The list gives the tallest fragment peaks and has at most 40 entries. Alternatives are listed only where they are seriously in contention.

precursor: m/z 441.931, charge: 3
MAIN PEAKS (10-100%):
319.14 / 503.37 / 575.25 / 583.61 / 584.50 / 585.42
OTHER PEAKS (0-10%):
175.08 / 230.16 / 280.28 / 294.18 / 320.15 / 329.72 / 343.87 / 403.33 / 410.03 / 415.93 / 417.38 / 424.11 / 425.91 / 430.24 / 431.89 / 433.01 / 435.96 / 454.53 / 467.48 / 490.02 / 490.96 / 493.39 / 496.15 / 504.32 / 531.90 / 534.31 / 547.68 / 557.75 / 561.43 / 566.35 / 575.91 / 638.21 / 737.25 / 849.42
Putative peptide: (tmt)-K(tmt)VFGDGSR (0.99)
Modified residues: a TMT 6/10/11-plex tag on the N-terminus and a TMT 6/10/11-plex tag on K1
Elemental formula: C53[13C]8H100N14[15N]2O16
Calculated mass: 1322.7712 Da
Matched intensity: 46%
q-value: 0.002
From protein: Alpha-internexin (INA, Q16352)
Position in protein: 17-24
Peak annotations:
y1	175.08
y3	319.14
precursor-H2O³⁺	435.96
b5²⁺	503.37
b6²⁺	531.90
b7²⁺	575.25
y6	638.21
y7	737.25

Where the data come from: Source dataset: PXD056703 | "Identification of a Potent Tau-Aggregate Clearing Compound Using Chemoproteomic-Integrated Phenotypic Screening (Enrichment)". Sample from Homo sapiens. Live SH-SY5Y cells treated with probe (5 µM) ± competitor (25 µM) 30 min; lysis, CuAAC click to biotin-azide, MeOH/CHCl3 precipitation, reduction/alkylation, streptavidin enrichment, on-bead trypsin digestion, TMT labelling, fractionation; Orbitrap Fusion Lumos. Recorded for this sample: strain: SH-SY5Y; material: cell lysate; extract: streptavidin enrichment of probe-labelled proteins. Enzymatic digestion was performed using trypsin. The instrument in this experiment was Orbitrap Fusion Lumos; ions were fragmented by CID. Low-resolution MS/MS; allow 0.5 m/z on fragment masses.